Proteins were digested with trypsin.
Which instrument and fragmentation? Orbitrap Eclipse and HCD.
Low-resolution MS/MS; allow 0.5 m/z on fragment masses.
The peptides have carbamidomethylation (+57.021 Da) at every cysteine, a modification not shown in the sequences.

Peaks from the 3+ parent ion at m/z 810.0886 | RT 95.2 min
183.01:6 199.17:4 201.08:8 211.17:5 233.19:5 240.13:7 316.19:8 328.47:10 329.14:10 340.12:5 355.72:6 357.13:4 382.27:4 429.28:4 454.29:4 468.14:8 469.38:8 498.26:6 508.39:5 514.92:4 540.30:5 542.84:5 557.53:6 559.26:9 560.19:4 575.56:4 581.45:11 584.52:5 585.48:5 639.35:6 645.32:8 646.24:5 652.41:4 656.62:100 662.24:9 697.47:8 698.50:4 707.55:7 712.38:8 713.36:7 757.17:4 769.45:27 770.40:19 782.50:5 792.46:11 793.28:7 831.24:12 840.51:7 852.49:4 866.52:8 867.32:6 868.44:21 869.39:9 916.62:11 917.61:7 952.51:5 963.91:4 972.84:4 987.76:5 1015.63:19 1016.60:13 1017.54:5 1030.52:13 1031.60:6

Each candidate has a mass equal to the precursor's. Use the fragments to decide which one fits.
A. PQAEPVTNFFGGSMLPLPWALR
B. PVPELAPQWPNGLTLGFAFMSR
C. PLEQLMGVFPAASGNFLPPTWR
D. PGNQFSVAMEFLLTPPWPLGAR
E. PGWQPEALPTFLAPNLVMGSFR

C, sequence PLEQLMGVFPAASGNFLPPTWR. Matched b and y fragment ions: 1 for A, 2 for B, 14 for C, 2 for D and 3 for E.

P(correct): 99%
Ion assignments: 656.62 -> b19^3 or y5; 769.45 -> y6 or b7; 868.44 -> b8; 1015.63 -> b9; 1030.52 -> y8; 1016.60 -> b9 M+1; 916.62 -> y7; 581.45 -> b5; 329.14 -> y5^2; 869.39 -> b8 M+1; 559.26 -> y4; 468.14 -> b4; 712.38 -> b6; 707.55 -> y13^2; 840.51 -> a8; 917.61 -> y7 M+1; 1031.60 -> y8 M+1; 639.35 -> y5-NH3; 340.12 -> b3; 211.17 -> b2; 560.19 -> y4 M+1